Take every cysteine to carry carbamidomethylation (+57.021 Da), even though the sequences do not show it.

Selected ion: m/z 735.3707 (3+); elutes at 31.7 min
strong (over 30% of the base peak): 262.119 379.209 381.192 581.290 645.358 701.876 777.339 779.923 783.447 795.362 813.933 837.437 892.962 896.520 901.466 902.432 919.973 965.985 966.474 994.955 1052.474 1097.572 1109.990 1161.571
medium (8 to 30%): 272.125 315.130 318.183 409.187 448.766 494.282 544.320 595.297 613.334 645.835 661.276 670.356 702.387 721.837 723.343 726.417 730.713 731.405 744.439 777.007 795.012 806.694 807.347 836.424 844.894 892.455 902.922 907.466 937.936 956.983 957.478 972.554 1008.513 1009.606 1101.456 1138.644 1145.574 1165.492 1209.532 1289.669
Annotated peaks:
- 544.32: y(5)
- 645.36: y(6)
- 744.44: y(7)
- 972.55: y(9)
- 661.28: b(8)
- 726.42: y(7)-H2O
- 813.93: y(15)-H2O²⁺
Best match: ASGAESGTPQFAQDLVTAAVQR (prob. 0.60)
Likely co-fragmented peptide: GFGFIAQDDGGADVFCHHTAIQTDGFR, charge 4, m/z 735.58; its peaks: b(3) 262.12, y(3) 379.21, b(4) 409.19, y(6) 723.34, y(7) 836.42, y(8) 907.47, y(9) 1008.51, y(10) 1145.57

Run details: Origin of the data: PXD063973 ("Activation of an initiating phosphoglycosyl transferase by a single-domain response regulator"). The sample is from Myxococcus xanthus DK 1622. Conditions of this sample: strain: DK1622 background; material: cells. The digest was prepared with trypsin. Precursors were fragmented using HCD; instrument: Orbitrap Exploris 480.